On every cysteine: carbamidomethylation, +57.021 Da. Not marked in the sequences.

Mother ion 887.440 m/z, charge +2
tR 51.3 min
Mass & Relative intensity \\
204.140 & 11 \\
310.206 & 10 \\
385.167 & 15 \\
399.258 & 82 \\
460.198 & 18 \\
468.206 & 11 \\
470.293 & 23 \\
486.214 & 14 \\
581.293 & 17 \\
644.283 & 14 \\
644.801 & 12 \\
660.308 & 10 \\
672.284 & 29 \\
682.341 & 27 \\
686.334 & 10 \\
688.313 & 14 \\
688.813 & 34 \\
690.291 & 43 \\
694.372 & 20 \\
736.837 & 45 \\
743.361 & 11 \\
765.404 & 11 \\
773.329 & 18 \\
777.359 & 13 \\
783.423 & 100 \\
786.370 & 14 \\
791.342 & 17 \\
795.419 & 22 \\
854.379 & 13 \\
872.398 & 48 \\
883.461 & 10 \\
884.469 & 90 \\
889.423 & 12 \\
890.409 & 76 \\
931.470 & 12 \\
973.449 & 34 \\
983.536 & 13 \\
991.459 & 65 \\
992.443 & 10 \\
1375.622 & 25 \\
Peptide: TETGATETVTPSEAPVLA
Probability correct: 90%
Modifications: none
Monoisotopic mass: 1772.8680 Da
Explained intensity: 66%
Bond coverage: 7 of 17
From protein: Thioredoxin domain-containing protein 5 (TXNDC5, Q8NBS9)
Taxon: Homo sapiens
Observed mass: 1772.865 Da
Termini: one end was not made by the enzyme
Stretches of unproven order: T1-A5, T6-E7, P11-E13, P15-A18
Fragment assignments: y4 = 399.258, b5 = 460.198, y5 = 470.293, int. PSEAPV = 581.293, b7-H2O = 672.284, b7 = 690.291, y8-H2O = 765.404, b8-H2O = 773.329, y8 = 783.423, b8 = 791.342, b9-H2O = 872.398, y9 = 884.469, b9 = 890.409, b10-H2O = 973.449, y10 = 983.536, b10 = 991.459, b14 = 1375.622

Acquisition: Taxonomy: Homo sapiens. Experimental condition: material: esophagogastric junction tissue. Protein digestion was performed with trypsin. The mass spectrometer was autoflex.